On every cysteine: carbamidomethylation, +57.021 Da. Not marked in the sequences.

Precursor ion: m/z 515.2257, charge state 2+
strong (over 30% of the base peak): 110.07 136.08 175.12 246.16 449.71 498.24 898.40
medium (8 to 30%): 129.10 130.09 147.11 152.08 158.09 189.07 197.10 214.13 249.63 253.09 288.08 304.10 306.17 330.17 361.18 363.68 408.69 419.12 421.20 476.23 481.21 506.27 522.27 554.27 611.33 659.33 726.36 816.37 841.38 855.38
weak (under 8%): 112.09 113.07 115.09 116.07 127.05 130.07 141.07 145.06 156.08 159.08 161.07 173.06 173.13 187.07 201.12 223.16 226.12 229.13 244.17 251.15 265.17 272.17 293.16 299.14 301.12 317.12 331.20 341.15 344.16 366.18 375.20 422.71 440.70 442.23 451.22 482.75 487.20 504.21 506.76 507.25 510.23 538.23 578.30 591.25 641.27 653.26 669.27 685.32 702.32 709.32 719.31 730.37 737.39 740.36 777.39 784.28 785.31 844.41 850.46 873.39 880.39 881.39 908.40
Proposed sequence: MGDDLHDAR
Chance of being right: 0.99
Chemical formula: C40H64N14O16S
Theoretical neutral mass: 1028.4345 Da
Share of listed intensity explained: 60%
Taxon: Bombyx mori
Order not fixed by the main ion series: none
Peak annotations:
- 110.07: imm H
- 112.09: imm R-NH3
- 145.06: internal GD-CO
- 158.09: y1-NH3
- 159.08: internal DA-CO
- 161.07: a2
- 173.06: internal GD
- 175.12: y1
- 187.07: internal DA
- 189.07: b2
- 223.16: internal LH-CO
- 229.13: y2-NH3
- 246.16: y2
- 249.63: y4 2+
- 251.15: internal LH
- 253.09: internal HD
- 288.08: internal GDD
- 304.10: b3
- 306.17: y5 2+
- 344.16: y3-NH3
- 361.18: y3
- 363.68: y6 2+
- 366.18: internal DLH
- 419.12: b4
- 421.20: y7 2+
- 440.70: y8-H2O 2+
- 449.71: y8 2+
- 481.21: y4-NH3
- 498.24: y4
- 611.33: y5
- 641.27: a6
- 669.27: b6
- 709.32: y6-NH3
- 726.36: y6
- 841.38: y7
- 880.39: y8-H2O
- 898.40: y8

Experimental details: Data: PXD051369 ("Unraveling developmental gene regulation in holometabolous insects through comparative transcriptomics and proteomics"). Sampled organism(s): Bombyx mori. The enzyme used for digestion was trypsin. Mass spectrometer: Orbitrap Exploris 480. Fragmentation method: HCD.